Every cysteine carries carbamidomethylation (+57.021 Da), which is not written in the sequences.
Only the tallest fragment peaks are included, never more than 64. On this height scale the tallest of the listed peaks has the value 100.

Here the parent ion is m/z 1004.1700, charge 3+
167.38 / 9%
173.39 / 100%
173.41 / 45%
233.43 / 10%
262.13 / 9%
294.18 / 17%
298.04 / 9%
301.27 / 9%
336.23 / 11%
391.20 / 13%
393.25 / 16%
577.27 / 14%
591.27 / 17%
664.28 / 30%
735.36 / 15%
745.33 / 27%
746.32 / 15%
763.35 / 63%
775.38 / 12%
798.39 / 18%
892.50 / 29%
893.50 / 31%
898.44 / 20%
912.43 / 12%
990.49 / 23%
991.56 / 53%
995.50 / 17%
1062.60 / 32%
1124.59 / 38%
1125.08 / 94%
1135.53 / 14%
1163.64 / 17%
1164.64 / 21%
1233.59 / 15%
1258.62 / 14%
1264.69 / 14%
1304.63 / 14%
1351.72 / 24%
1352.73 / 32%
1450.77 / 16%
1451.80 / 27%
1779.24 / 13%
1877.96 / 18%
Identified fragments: y(2) +FK 294.18; y(3) +V 393.25; y(8) 892.50; y(9) +V 991.56; y(10) +A 1062.60; y(11) +T 1163.64; y(12) +T 1264.69; y(13) +S 1351.72; y(14) +V 1450.77; y(22)²⁺ 1124.59; b(6) 664.28; b(7) +V 763.35; b(11) 1135.53; b(7)-H2O 745.33; b(7)-NH3 746.32; internal GAYV 391.20; y(8) 13C 893.50; y(22)²⁺ 13C 1125.08; y(13) 13C 1352.73
Proposed sequence: AN(deam)WGAYVPGAFPDNVVSTTAVNANTVVFK - likely
Neutral mass: 3009.488 Da

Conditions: Species: Ferrimicrobium acidiphilum DSM 19497. Sample details: run type: fraction series; strain: DSM 19497; material: cells; fraction: basic reverse phase fraction 02. Cleavage enzyme: trypsin. Tandem mass spectra were obtained on Orbitrap Fusion by means of HCD fragmentation.